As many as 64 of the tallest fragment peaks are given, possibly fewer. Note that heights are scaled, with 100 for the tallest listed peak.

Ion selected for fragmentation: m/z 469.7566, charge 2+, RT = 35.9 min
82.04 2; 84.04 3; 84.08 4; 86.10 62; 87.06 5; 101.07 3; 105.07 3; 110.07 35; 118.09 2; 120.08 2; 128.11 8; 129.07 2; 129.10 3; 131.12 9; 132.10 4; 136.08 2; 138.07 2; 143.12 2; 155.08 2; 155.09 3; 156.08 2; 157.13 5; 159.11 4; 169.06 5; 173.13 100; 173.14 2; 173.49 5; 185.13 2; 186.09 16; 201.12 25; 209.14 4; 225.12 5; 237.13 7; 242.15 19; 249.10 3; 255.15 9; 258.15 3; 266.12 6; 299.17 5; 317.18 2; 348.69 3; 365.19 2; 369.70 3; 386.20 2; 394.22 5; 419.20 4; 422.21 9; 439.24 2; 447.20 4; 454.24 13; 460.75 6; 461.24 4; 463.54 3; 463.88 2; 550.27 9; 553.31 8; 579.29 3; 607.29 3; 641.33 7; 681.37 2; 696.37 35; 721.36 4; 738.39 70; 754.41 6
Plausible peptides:
1. SIGQVHQGL [secure, 99%]
PTMs: none
Chemical formula: C40H67N13O13
Theoretical neutral mass: 937.4981 Da
Mass error: +0.6 ppm
Cleavages seen: 6 of 8
Source protein: Atypical kinase COQ8B, mitochondrial (COQ8B, Q96D53)
Position in protein: 219-227
Protein's organism: Homo sapiens
Order taken from the database: S1-I2, Q7-G8
What each peak is: 132.10 (y1) | 317.18 (y3) | 454.24 (y4) | 553.31 (y5) | 681.37 (y6) | 738.39 (y7) | 369.70 (y7^2) | 201.12 (b2) | 258.15 (b3) | 386.20 (b4) | 299.17 (y3-18) | 721.36 (y7-17) | 173.13 (a2) | 460.75 (precursor-18^2) | 461.24 (precursor-17^2) | 186.09 (GQ internal) | 209.14 (VH-28 internal) | 237.13 (VH internal) | 266.12 (HQ internal) | 365.19 (QVH internal) | 422.21 (GQVH internal) | 84.04 (imm Q-17) | 86.10 (imm L/I) | 101.07 (imm Q) | 110.07 (imm H)

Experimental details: The biological source of the sample is Homo sapiens. Recorded for this sample: run type: fraction series; strain: SK-N-MC expressing HLA-A*02:01; material: cells; health: Ewing sarcoma; treatment: interferon gamma; dose: 100 IU/mL; time: 24 h; extract: HLA class I peptides (bb7.2 immunoprecipitation); fraction: 3. The peptides under study were measured in the absence of a protease digestion step. Acquisition: HCD on Orbitrap Fusion.